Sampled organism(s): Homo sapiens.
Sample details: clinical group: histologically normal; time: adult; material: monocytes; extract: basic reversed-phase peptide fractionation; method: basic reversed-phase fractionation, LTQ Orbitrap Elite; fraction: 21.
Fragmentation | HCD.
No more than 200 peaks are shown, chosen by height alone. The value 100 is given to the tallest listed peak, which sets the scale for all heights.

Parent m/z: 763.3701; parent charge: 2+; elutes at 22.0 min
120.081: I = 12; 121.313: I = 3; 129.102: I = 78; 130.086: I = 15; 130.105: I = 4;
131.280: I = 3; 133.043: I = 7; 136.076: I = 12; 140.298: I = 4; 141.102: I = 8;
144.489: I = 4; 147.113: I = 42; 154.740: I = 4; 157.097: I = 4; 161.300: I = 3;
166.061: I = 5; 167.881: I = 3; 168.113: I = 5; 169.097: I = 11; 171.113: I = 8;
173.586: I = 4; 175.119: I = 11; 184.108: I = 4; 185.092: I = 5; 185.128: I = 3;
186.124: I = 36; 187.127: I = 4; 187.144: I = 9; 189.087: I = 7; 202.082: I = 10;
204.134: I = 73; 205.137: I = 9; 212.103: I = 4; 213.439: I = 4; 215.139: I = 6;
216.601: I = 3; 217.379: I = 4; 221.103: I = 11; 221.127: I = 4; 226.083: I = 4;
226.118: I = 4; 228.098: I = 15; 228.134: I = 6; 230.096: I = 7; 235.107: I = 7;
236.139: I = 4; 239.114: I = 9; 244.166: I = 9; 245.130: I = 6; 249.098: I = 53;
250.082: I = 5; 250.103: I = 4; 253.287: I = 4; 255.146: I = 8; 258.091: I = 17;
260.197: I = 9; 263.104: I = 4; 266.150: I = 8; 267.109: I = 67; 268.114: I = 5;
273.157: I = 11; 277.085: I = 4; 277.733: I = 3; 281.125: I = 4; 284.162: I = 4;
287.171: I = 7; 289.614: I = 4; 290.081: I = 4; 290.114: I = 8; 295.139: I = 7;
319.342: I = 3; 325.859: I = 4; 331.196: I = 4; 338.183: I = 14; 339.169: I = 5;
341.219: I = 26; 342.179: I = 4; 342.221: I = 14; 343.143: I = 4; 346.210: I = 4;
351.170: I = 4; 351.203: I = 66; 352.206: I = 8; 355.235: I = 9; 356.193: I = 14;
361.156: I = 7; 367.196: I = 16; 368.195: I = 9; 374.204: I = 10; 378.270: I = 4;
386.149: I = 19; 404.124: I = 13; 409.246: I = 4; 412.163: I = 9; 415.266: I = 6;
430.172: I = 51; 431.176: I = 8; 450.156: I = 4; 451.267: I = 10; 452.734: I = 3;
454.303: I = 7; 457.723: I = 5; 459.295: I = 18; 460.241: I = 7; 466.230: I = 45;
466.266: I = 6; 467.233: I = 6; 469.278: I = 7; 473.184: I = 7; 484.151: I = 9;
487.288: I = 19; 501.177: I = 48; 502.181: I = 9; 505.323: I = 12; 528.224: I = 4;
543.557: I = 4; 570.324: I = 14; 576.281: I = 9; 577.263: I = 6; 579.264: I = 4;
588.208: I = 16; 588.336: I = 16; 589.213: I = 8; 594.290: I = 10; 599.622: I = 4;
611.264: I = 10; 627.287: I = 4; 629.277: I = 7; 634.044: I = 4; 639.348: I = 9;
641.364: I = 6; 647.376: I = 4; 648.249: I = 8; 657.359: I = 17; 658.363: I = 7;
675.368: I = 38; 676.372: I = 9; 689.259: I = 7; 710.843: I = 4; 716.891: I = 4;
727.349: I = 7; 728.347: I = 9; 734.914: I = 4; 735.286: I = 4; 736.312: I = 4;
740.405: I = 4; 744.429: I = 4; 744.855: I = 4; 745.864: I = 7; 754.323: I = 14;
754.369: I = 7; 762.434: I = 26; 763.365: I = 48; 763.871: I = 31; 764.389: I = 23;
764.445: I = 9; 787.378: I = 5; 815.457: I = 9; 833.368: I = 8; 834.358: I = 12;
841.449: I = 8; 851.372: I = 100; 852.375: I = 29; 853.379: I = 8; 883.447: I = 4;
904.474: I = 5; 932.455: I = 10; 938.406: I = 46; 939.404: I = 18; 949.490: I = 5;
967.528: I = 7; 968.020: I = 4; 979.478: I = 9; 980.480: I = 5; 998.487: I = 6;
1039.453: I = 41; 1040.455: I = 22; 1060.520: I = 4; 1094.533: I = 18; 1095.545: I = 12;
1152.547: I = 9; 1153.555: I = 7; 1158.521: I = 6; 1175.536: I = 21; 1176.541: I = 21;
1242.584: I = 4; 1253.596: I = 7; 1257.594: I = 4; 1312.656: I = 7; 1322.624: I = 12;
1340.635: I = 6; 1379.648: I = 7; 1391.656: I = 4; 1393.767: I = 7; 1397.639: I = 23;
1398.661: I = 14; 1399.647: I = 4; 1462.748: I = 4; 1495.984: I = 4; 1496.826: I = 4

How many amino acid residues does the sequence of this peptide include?
14 amino acid residues.

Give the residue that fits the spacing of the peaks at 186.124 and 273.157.
The residue matching the gap of 87.033 is serine (S), residue mass 87.032.

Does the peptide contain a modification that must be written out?
Yes, the peptide bears carbamidomethylation on C9.

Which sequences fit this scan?
1. KGSTLTSPC[Carbamidomethyl]QDFGK, confident

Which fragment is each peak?
y7 = 851.372; y1-H2O = 129.102; y2 = 204.134; y3 = 351.203; int(PC[Carbamidomethyl]QD) = 501.177; y8 = 938.406; y4 = 466.230; y1 = 147.113; y9 = 1039.453; b7 = 675.368; b2 = 186.124; y7 isotope = 852.375; y13 = 1397.639; y9 isotope = 1040.455; b11 = 1175.536; b11 isotope = 1176.541; int(PC[Carbamidomethyl]Q) = 386.149; b5 = 487.288; a5 = 459.295; y8 isotope = 939.404; b7-H2O = 657.359; int(PC[Carbamidomethyl]) = 258.091; b6 = 588.336; y1-NH3 = 130.086; b6-H2O = 570.324; y6 = 754.323; b4-H2O = 356.193; int(C[Carbamidomethyl]QD) = 404.124; imm. F = 120.081; b3 = 273.157; b2-NH3 = 169.097; b4 = 374.204; y5 = 594.290; b9 = 932.455; int(PC[Carbamidomethyl]QD) isotope = 502.181; b7 isotope = 676.372; y2 isotope = 205.137; y10 = 1152.547; y5-H2O = 576.281; int(TL-CO) = 187.144; y7 2nd isotope = 853.379; int(PC[Carbamidomethyl]QDF) = 648.249; y3 isotope = 352.206; b3-H2O = 255.146; y7-H2O = 833.368; p-H2O²⁺ = 754.369; b5-H2O = 469.278; y10 isotope = 1153.555; int(SPC[Carbamidomethyl]Q) = 473.184; int(PC[Carbamidomethyl]-CO) = 230.096; b7-H2O isotope = 658.363; imm. C(cam) = 133.043; int(ST) = 189.087; int(DF-CO) = 235.107; y11 = 1253.596; y5-NH3 = 577.263; b11-NH3 = 1158.521; y4 isotope = 467.233; int(TL) = 215.139; b9-H2O²⁺ = 457.723; int(SP) = 185.092; b2-H2O = 168.113; a7 = 647.376; b11-H2O²⁺ = 579.264; b10 = 1060.520; b2 isotope = 187.127; int(SP-CO) = 157.097; y6-H2O = 736.312; y1-H2O isotope = 130.105; a4 = 346.210; int(DF) = 263.104